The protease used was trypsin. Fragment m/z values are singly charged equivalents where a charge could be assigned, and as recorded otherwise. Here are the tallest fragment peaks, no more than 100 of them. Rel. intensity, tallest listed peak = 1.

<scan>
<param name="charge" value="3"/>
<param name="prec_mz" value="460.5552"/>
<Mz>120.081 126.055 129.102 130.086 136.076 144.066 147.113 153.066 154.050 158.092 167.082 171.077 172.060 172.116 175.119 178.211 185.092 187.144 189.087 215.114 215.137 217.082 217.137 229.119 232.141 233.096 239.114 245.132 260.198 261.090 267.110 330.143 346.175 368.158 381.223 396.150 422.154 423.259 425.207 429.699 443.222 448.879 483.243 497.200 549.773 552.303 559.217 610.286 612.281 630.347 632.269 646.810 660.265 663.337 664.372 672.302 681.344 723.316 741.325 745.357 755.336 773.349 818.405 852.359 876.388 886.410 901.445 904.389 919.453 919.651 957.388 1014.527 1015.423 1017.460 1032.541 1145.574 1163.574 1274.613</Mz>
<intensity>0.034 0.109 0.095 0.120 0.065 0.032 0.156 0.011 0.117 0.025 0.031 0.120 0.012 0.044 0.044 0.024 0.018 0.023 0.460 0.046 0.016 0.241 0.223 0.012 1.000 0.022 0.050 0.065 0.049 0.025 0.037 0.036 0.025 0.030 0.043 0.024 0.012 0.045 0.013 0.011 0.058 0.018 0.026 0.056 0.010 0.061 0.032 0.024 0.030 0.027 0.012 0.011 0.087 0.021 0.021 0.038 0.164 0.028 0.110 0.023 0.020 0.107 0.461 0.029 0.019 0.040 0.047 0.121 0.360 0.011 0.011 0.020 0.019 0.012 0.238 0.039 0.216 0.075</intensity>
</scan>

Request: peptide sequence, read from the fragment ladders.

The precursor m/z of 460.5552 at charge 3+ translates to a neutral mass of 1378.644 Da.

Take water plus a proton (19.018) as the start and read the y series from the C-terminus:
y1 147.113: +128.095 = K
y2 260.198: +113.085 = L/I
y3 423.259: +163.061 = Y
y4 552.303: +129.044 = E
y5 681.344: +129.041 = E
y6 818.405: +137.061 = H
y7 919.453: +101.048 = T
y8 1032.541: +113.088 = L/I
y9 1163.574: +131.033 = M
Subtract the last y ion from the whole peptide (MH+): 216.08 = tentatively D + T, or E + S, order unknown

From a start of one proton (1.007), the b ions read from the N-terminal end:
b2 217.082: +216.075 = tentatively D + T, or E + S, order unknown
b 957.388: +740.306 = residues left unassigned
Gap from the last b ion to MH+ - H2O: 404.25 = residues left unassigned

Sequence with mass gaps: [gap 216.075]MLTHEEYLK. Each L may be isoleucine.

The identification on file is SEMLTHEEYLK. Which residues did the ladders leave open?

SE weighs 216.075, for the gap of 216.075.
Total: 1378.644 Da calculated, 1378.644 Da from the precursor.

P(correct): 0.99
Peak annotations:
* 818.41 = y6+
* 189.09 = a2+
* 919.45 = y7+
* 217.08 = b2+
* 1032.54 = y8+
* 217.14 = ML-CO internal
* 1163.57 = y9+
* 681.34 = y5+
* 147.11 = y1+
* 130.09 = y1-NH3+
* 129.10 = y1-H2O+
* 1274.61 = y10-H2O+
* 245.13 = ML internal
* 136.08 = Y immonium
* 552.30 = y4+
* 497.20 = THEE internal
* 239.11 = TH internal
* 260.20 = y2+
* 901.45 = y7-H2O+
* 423.26 = y3+
* 1145.57 = y9-H2O+
* 267.11 = HE internal
* 559.22 = HEEY internal
* 368.16 = THE internal
* 483.24 = MLTH internal
* 261.09 = EM internal
* 396.15 = HEE internal
* 233.10 = EM-CO internal
* 663.34 = y5-H2O+
* 1014.53 = y8-H2O+
* 422.15 = EEY internal
* 957.39 = b8+
* 646.81 = y10++